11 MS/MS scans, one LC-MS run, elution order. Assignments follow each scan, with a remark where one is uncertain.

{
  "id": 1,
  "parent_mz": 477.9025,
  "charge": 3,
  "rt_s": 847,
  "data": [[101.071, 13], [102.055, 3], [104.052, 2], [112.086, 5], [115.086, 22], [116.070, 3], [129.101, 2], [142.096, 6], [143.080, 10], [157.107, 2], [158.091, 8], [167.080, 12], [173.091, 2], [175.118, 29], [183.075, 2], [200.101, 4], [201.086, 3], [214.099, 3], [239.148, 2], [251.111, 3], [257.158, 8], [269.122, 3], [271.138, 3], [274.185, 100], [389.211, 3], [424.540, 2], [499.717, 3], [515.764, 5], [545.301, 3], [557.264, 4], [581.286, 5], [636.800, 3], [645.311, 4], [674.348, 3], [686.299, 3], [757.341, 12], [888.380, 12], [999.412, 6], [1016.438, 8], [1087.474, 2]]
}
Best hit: AAQMAEREGVDVR
Estimated probability: 99%
PTMs: none; Formula: C57H98N20O21S; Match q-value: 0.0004; Taxon: Streptomyces coelicolor; Order taken from the database: A5-R7, G9-V10
What each peak is: y2 = 274.185, y1 = 175.118, a2 = 115.086, immonium Q = 101.071, b2 = 143.080, y1-NH3 = 158.091, y2-NH3 = 257.158, y10++ = 581.286, y9++ = 515.764, immonium R-NH3 = 112.086, y11++ = 645.311, int(AQ) = 200.101, y5 = 545.301, y11-NH3++ = 636.800, immonium E = 102.055, y3 = 389.211, b3 = 271.138, int(AE) = 201.086, y6 = 674.348, int(AE-H2O) = 183.075, y1-H2O = 157.107, immonium M = 104.052, int(AE-CO) = 173.091

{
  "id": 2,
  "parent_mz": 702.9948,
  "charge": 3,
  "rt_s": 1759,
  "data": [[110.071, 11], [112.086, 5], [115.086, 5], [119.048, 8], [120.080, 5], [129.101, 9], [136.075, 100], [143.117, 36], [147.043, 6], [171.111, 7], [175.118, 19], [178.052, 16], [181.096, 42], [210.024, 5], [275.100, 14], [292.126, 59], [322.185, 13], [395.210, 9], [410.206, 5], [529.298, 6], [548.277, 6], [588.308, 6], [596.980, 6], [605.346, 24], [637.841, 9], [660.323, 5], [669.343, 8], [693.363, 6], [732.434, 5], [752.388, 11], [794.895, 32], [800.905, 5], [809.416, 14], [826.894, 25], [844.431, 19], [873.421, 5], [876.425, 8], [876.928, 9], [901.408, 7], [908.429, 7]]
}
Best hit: YQVPERFEGGQM[Oxidation]PLHM[Oxidation]R
Estimated probability: 60%
What each peak is: immonium Y = 136.075, b2 = 292.126, y1 = 175.118, b2-NH3 = 275.100, immonium H = 110.071, y6-CH4SO = 752.388, y5 = 669.343, y15++ = 908.429, immonium F = 120.080, immonium R-NH3 = 112.086

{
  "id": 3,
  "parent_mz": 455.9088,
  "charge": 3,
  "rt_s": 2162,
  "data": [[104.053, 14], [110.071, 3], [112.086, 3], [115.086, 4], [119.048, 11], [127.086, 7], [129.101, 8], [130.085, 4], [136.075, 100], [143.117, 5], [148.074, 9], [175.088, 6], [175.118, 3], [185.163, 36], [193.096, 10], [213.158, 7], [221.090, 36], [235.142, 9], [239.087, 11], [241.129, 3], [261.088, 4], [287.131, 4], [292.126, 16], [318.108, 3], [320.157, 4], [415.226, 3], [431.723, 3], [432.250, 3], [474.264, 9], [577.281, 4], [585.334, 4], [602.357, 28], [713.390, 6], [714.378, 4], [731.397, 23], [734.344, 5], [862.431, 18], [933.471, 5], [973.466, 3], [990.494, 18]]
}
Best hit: IVYGAMEGLREK
Estimated probability: 99%
PTMs: none; Formula: C60H100N16O18S; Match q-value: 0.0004; Taxon: Streptomyces coelicolor; Order taken from the database: I1-V2, G8-L9, R10-K12
What each peak is: immonium Y = 136.075, int(YG) = 221.090, a2 = 185.163, y5 = 602.357, y6 = 731.397, y9 = 990.494, y7 = 862.431, int(YGA) = 292.126, immonium M = 104.053, int(YG-CO) = 193.096, y1-H2O = 129.101, b2 = 213.158, y6-H2O = 713.390, y8 = 933.471, int(ME) = 261.088, y10++ = 577.281, y6-NH3 = 714.378, int(VYG) = 320.157, y1-NH3 = 130.085, y5-NH3 = 585.334, y7++ = 431.723, b4-H2O = 415.226, y3 = 432.250, immonium R-NH3 = 112.086, int(MEG) = 318.108, y9-NH3 = 973.466

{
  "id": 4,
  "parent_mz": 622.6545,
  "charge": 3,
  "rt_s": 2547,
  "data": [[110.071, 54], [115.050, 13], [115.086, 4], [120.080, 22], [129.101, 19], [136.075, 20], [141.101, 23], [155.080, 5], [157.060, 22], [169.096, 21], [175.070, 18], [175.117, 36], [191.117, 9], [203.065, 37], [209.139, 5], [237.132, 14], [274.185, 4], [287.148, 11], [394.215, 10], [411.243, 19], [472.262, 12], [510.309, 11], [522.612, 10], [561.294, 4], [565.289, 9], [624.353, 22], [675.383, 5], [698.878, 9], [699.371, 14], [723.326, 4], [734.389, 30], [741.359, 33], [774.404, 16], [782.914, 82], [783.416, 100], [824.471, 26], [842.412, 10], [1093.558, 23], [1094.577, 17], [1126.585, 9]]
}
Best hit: SDVPAFRPGDTVNVHVR
Estimated probability: 99%
PTMs: none; Formula: C81H128N26O25; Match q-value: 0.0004; Taxon: Streptomyces coelicolor; Order taken from the database: S1-D2, A5-R7, P8-D10, T11-V12
What each peak is: y14++ isotope = 783.416, y14++ = 782.914, immonium H = 110.071, b2 = 203.065, y1 = 175.117, y13++ = 734.389, y7 = 824.471, int(PA-CO) = 141.101, y10 = 1093.558, y5 = 624.353, immonium F = 120.080, int(PA) = 169.096, y3 = 411.243, a2 = 175.070, y14-NH3++ = 774.404, int(VH) = 237.132, int(PAFR) = 472.262, y4 = 510.309, y3-NH3 = 394.215, int(PG) = 155.080, int(VH-CO) = 209.139, y2 = 274.185

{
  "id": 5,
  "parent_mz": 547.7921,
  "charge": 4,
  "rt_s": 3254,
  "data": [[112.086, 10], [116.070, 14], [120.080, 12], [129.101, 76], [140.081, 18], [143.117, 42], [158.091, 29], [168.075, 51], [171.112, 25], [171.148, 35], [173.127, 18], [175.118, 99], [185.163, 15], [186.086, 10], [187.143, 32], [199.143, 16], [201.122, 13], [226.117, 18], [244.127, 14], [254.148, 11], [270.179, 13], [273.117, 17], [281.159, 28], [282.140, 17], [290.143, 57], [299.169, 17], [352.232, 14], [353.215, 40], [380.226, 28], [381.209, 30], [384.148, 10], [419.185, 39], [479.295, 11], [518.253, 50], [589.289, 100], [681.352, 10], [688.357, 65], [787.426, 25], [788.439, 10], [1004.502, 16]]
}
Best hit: QGLVVSDKMDKTVVVAVEDR
Estimated probability: 99%
PTMs: none; Formula: C93H162N26O32S; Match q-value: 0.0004; Taxon: Streptomyces coelicolor; Order taken from the database: Q1-G2, V4-K8, M9-V13
What each peak is: y5 = 589.289, y1 = 175.118, y6 = 688.357, y2 = 290.143, b2-H2O = 168.075, y4 = 518.253, int(GL-CO) = 143.117, y3 = 419.185, int(VV-CO) = 171.148, b4-NH3 = 381.209, a2 = 158.091, b4-H2O = 380.226, b3-H2O = 281.159, int(GL) = 171.112, y7 = 787.426, int(TV-CO) = 173.127, b3-NH3 = 282.140, y2-NH3 = 273.117, b3 = 299.169, int(VV) = 199.143, int(DK) = 244.127, int(TV) = 201.122, int(GLV) = 270.179, b5-H2O = 479.295, immonium R-NH3 = 112.086, b2 = 186.086, y12++ = 681.352

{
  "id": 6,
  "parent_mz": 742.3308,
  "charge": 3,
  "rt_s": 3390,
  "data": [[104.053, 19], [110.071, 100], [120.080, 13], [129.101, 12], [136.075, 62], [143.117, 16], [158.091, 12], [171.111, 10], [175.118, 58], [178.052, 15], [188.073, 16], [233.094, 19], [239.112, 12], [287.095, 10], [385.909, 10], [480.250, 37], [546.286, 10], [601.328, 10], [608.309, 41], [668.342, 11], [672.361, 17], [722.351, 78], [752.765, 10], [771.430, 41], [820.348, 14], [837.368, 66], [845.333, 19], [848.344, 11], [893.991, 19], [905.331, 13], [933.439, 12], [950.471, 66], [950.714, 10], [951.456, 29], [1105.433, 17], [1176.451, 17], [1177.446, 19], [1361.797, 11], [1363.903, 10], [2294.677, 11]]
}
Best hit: MENETHYAEAVIDNGAFGTR
Estimated probability: 90%
PTMs: none; Formula: C94H141N27O34S; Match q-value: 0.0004; Taxon: Streptomyces coelicolor; Order taken from the database: M1-Y7, A8-E9, G15-A16, F17-T19
What each peak is: immonium H = 110.071, y7 = 722.351, y8 = 837.368, y9 = 950.471, immonium Y = 136.075, y1 = 175.118, y6 = 608.309, y4 = 480.250, a2 = 233.094, b10 isotope = 1177.446, immonium M = 104.053, b9 = 1105.433, b10 = 1176.451, int(AV-CO) = 143.117, y8-NH3 = 820.348, b7 = 905.331, immonium F = 120.080, y1-NH3 = 158.091, int(TH) = 239.112, y9-NH3 = 933.439, int(AV) = 171.111, int(DNG) = 287.095

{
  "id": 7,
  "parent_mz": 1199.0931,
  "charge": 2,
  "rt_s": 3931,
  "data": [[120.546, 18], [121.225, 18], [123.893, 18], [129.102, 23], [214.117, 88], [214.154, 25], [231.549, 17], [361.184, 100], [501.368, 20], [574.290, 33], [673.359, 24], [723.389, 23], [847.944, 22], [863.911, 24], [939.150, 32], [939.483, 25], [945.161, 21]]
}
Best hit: VNFVNVPFDQAQNKFDTAAGSK
Estimated probability: 60%
What each peak is: b3 = 361.184, b2 = 214.117, b5 = 574.290, b6 = 673.359, y1-H2O = 129.102

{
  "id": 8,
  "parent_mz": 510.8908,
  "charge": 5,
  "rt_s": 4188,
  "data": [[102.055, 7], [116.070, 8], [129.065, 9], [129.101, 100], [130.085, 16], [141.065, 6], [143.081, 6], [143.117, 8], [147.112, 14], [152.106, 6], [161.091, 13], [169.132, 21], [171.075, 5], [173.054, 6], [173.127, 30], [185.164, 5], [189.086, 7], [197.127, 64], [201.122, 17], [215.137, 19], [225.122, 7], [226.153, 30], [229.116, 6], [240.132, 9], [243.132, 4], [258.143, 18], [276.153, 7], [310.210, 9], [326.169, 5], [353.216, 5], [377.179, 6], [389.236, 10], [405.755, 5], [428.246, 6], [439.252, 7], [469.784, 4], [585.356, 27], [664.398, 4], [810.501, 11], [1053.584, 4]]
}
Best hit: ELTSLGLKEAKDLVDGAPKPVLEK
Estimated probability: 90%
PTMs: none; Formula: C114H196N28O37; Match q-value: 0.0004; Taxon: Streptomyces coelicolor; Order taken from the database: E1-L2, T3-V14, G16-A17, P18-K19, P20-V21
What each peak is: y1-H2O = 129.101, y5 = 585.356, a2 = 215.137, y2-H2O = 258.143, y1-NH3 = 130.085, y1 = 147.112, y7 = 810.501, y3 = 389.236, int(PVL) = 310.210, y2 = 276.153, b2-H2O = 225.122, a1 = 102.055, int(PVLE) = 439.252, int(GLKE) = 428.246, y7++ = 405.755, b3-H2O = 326.169, int(PKPVLE) = 664.398, y10 = 1053.584, y9++ = 469.784, b2 = 243.132

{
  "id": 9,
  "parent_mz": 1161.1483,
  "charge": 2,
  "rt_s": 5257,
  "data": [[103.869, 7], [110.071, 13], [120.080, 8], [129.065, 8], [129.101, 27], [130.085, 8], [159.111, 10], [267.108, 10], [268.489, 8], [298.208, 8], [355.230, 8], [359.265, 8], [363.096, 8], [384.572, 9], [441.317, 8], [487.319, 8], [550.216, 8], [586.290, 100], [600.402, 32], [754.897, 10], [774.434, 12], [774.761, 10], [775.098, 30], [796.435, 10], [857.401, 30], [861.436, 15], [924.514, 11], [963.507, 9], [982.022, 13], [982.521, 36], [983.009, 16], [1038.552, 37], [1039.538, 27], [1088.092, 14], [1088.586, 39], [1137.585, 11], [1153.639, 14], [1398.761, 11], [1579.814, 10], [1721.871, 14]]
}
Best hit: SVQRDPIKGFLEHVDLQLVK
Estimated probability: 90%
PTMs: none; Formula: C105H173N29O30; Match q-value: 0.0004; Taxon: Streptomyces coelicolor; Order taken from the database: S1-D5, P6-I7, G9-D15
What each peak is: b5 = 586.290, b18++ = 1038.552, y5 = 600.402, y1-H2O = 129.101, b15++ = 861.436, b19++ = 1088.092, b15 = 1721.871, immonium H = 110.071, b17++ = 982.022, b8 = 924.514, b7 = 796.435, a2 = 159.111, int(EH) = 267.108, y3 = 359.265, int(LQL) = 355.230, y4 = 487.319, immonium F = 120.080, y1-NH3 = 130.085

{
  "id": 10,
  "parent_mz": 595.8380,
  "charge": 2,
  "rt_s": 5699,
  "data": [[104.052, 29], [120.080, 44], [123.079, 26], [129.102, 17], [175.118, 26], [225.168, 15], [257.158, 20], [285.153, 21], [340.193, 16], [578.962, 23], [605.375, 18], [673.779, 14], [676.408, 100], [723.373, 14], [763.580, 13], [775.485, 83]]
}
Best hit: MGGGLVAGLFLR
Estimated probability: 90%
PTMs: none; Formula: C54H91N15O13S; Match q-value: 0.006; Taxon: Streptomyces coelicolor; Order taken from the database: M1-L5, G8-L11
What each peak is: y6 = 676.408, y7 = 775.485, immonium F = 120.080, immonium M = 104.052, y1 = 175.118, int(GGGL) = 285.153, y5 = 605.375

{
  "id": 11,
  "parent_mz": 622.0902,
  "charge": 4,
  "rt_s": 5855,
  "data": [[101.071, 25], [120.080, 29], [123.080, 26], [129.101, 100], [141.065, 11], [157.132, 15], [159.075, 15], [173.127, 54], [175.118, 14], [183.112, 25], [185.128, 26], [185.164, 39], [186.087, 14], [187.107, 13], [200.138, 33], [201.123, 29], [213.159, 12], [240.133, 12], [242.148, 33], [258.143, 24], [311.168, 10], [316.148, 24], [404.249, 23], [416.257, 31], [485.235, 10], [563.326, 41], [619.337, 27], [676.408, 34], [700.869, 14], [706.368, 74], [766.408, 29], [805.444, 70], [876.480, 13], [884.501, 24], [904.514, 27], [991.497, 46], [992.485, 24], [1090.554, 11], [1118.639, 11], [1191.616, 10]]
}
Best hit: VLGQGEISVALQVTVDAVSGSAKEK
Estimated probability: 90%
PTMs: none; Formula: C107H185N29O38; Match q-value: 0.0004; Taxon: Streptomyces coelicolor; Order taken from the database: V1-L2, G3-A10, L11-V13, G20-A22, K23-K25
What each peak is: y1-H2O = 129.101, y7 = 706.368, y8 = 805.444, y10 = 991.497, a2 = 185.164, y15++ = 766.408, y6 = 619.337, immonium Q = 101.071, y2-H2O = 258.143, int(TVD) = 316.148, y3 = 404.249, y14-H2O++ = 700.869, y9 = 876.480, b2 = 213.159, y11 = 1090.554, y12 = 1191.616
Probably mixed in: DAM[Oxidation]ASAGKTLVELFGLAR/3 at m/z 622.66, with y1 = 175.118, y4 = 416.257, y5 = 563.326, y6 = 676.408, y8 = 904.514

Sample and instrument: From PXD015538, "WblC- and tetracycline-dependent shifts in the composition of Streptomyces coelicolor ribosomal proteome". The sample is from Streptomyces coelicolor A3(2). YEME cultures treated with 0.25 µg/ml tetracycline for 2 h; 70S ribosomes purified by sucrose gradient, urea denatured, reduced, alkylated, trypsin digested, C18 cleaned; nanoLC C18 100 min gradient, Q Exactive HCD, label-free quantification in MaxQuant. Recorded for this sample: strain: A3(2); material: 70S ribosome fraction; genotype: wblC deletion mutant; treatment: tetracycline; dose: 0.25 µg/ml; time: 2 h. Cleavage enzyme: trypsin. Mass spectrometer Q Exactive, fragmentation HCD.